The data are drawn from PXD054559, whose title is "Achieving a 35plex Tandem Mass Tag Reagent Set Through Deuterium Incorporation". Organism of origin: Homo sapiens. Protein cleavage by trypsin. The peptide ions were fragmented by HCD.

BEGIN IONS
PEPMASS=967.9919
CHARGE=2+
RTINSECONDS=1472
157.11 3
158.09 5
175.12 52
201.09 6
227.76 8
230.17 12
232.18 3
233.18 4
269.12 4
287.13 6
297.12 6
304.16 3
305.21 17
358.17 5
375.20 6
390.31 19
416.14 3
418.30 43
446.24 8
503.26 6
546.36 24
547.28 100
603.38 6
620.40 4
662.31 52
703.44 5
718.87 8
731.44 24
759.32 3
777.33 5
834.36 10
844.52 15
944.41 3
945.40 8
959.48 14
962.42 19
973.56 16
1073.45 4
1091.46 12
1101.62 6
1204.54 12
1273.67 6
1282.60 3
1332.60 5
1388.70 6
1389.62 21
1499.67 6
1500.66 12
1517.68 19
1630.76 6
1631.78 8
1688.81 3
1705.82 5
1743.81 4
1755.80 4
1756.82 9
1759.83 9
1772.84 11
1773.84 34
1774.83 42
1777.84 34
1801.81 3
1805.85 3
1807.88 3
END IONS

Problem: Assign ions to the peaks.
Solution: 175.12: y_1 +R | 304.16: y_2 +E | 375.20: y_3 +A | 446.24: y_4 +A | 547.28: y_5 +T | 662.31: y_6 +D | 777.33: y_7 +D | 834.36: y_8 +G | 962.42: y_9 +Q | 1091.46: y_10 +E | 1204.54: y_11 +L | 1332.60: y_12 +Q | 1389.62: y_13 +G | 1517.68: y_14 +Q | 418.30: b_1 +[TMTpro]-L | 546.36: b_2 +Q | 603.38: b_3 +G | 731.44: b_4 +Q | 844.52: b_5 +L | 973.56: b_6 +E | 1101.62: b_7 +Q | 1273.67: b_9 +GD | 1388.70: b_10 +D | 157.11: y_1-H2O | 158.09: y_1-NH3 | 287.13: y_2-NH3 | 358.17: y_3-NH3 | 759.32: y_7-H2O | 944.41: y_9-H2O | 945.40: y_9-NH3 | 1073.45: y_10-H2O | 1499.67: y_14-H2O | 1500.66: y_14-NH3 | 390.31: a_1 | 703.44: a_4 | 959.48: precursor-NH3++ | 201.09: int AE | 416.14: int QGDD | 305.21: tag ion

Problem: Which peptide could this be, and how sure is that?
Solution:
- [TMTpro]-LQGQLEQGDDTAAER - 0.99

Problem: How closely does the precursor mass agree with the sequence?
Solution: The calculated value is m/z 967.9906, and the resulting error is +1.4 ppm.

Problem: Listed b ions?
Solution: b1, b2, b3, b4, b5, b6, b7, b9 and b10.